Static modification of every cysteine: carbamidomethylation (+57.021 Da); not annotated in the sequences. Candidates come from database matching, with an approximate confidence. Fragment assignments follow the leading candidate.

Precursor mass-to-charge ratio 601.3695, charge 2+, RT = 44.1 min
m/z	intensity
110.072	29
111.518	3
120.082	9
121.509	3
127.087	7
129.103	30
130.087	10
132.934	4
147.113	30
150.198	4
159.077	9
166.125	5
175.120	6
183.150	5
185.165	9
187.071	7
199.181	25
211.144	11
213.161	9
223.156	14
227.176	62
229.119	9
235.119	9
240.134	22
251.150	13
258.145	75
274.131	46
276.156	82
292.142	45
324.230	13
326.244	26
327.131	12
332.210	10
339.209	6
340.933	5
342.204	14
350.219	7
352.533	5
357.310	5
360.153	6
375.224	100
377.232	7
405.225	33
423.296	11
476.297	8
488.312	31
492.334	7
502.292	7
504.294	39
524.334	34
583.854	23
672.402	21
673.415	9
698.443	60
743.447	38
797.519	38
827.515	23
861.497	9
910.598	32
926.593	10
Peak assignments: y3 375.224, y2 276.156, y2-H2O 258.145, internal-IL 227.176, y6 698.443, b3-H2O 274.131, b3 292.142, b5 504.294, y7 797.519, y9++ 524.334, b4 405.225, y8 910.598, y4 488.312, y1-H2O 129.103, y1 147.113, imm H 110.072, internal-ILV 326.244, internal-IL-CO 199.181, b8 827.515, internal-HL-CO 223.156, internal-LVE 342.204, internal-HL 251.150, internal-PIL 324.230, internal-LVPI 423.296, internal-PI 211.144, b9 926.593, y1-NH3 130.087, internal-VE 229.119, internal-LV-CO 185.165, internal-PH 235.119, internal-LV 213.161, a5 476.297, a2 127.087, a4 377.232, internal-HLV 350.219, internal-PI-CO 183.150
Peptide call: GPHLVPILVEK
Match confidence: 0.99
Close rivals: none close
Calculated monoisotopic mass: 1200.7230 Da
Bonds covered: 8 of 10
Protein: Rho GTPase-activating protein 25 (ARHGAP25, P42331)
Protein positions: 172-182
Observed mass: 1200.724 Da
Order not fixed by the main ion series: G1-P2, P6-I7

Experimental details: This sample is of Homo sapiens origin. Method used for fragmentation: HCD.